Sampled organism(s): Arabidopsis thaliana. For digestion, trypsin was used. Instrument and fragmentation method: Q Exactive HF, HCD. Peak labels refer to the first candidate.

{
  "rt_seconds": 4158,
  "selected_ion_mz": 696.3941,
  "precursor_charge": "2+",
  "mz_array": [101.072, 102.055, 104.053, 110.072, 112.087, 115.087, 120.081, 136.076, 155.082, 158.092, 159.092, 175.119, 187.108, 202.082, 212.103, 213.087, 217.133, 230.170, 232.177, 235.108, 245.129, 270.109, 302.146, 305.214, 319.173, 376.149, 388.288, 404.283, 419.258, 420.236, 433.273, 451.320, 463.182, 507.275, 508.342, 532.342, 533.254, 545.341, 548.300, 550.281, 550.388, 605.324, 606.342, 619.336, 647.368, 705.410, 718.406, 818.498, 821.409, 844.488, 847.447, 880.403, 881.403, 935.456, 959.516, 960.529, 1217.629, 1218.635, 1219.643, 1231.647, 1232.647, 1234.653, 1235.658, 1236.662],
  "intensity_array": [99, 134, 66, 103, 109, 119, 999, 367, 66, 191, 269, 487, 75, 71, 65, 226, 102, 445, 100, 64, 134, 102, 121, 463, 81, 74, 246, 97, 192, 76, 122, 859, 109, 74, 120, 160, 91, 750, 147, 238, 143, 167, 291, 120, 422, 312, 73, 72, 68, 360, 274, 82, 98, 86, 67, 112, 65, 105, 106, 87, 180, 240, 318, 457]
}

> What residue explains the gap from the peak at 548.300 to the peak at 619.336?
A gap of 71.036 fits alanine (A), residue mass 71.037.

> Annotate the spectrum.
101.072,immonium Q
112.087,immonium R-NH3
158.092,y(1)-NH3
175.119,y(1)
302.146,y(3)-NH3
305.214,cleaved tag
319.173,y(3)
433.273,b(1)
545.341,y(5)
548.300,b(2)
619.336,b(3)
844.488,y(8)
847.447,b(5)
959.516,y(9)
960.529,b(6)

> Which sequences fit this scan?
(+304.21)-QDALDLISGR
Est. probability: 99%

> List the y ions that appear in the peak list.
y1, y3, y5, y8 and y9.

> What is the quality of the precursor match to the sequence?
Theoretical m/z 696.3943; mass error -0.3 ppm.

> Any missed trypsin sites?
No missed sites.

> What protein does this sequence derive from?
Phosphoinositide phosphatase SAC8 (SAC8, Q96328), residues 496 to 505 (other genes whose proteins hold it: 3).